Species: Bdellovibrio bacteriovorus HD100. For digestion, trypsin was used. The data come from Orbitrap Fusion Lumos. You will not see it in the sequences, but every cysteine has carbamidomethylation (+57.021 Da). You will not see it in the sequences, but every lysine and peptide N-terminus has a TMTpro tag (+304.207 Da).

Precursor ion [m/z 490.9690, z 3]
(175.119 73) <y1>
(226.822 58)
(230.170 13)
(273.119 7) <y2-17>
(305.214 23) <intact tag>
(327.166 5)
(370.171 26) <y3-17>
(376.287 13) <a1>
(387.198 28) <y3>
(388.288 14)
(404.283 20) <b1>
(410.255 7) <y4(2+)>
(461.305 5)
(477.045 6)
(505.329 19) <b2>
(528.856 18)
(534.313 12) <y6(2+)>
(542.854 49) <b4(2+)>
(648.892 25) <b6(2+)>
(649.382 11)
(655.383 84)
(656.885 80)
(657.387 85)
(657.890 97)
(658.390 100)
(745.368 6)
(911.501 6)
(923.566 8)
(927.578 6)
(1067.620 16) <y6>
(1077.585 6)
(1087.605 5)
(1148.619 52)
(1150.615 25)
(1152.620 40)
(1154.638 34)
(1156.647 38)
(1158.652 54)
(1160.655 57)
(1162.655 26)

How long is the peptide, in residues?
7 amino acid residues.

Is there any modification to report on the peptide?
None.

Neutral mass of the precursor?
1469.885 Da, obtained as 3 × (m/z − 1.00728).

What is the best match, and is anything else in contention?
VTFKPDR (prob. 99%)